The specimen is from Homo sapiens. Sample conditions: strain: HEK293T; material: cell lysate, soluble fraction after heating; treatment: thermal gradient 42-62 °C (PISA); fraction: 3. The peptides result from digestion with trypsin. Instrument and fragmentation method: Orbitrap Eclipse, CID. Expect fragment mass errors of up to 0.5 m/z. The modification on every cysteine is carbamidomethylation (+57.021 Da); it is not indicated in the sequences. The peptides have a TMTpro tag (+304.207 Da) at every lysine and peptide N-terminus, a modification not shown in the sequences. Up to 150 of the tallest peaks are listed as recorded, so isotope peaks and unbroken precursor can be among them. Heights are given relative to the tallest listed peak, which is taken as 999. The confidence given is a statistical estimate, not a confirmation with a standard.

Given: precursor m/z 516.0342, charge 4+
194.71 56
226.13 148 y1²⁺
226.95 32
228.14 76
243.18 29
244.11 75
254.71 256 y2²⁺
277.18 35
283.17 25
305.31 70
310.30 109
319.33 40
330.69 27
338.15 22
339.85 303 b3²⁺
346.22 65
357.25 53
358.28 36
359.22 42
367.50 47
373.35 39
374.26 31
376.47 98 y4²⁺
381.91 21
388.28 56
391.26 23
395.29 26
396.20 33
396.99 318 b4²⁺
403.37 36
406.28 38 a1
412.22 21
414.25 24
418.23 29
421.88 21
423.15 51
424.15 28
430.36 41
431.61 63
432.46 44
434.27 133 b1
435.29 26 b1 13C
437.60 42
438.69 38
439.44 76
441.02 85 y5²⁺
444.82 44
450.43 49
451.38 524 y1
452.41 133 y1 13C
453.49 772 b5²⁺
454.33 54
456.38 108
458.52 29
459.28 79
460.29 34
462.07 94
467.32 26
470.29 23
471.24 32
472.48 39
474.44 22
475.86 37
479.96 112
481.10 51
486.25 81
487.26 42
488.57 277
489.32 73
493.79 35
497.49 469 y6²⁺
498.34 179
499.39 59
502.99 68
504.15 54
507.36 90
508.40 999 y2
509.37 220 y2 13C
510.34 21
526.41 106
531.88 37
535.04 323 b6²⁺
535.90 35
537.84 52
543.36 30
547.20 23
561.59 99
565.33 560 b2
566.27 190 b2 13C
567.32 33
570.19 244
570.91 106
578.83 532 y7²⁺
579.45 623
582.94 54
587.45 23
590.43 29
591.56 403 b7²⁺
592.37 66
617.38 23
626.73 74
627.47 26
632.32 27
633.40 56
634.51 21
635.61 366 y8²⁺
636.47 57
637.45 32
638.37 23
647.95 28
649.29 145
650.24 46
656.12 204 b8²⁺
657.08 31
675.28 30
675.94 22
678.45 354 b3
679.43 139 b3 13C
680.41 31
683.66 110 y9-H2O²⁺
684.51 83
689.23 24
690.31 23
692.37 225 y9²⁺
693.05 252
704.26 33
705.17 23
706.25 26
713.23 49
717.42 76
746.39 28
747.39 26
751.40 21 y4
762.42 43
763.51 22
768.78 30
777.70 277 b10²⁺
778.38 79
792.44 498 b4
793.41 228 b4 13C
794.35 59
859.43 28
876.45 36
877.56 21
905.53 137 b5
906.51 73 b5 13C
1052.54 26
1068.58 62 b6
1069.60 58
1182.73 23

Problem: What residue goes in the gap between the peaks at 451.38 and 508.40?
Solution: The step is 57.02; glycine (G) has residue mass 57.02 and matches it.

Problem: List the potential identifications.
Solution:
* EMLNLYIENEGK, 99%

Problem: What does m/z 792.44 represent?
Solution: The peak at m/z 792.44 belongs to b4, i.e. the first 4 residues (EMLN), charge 1+.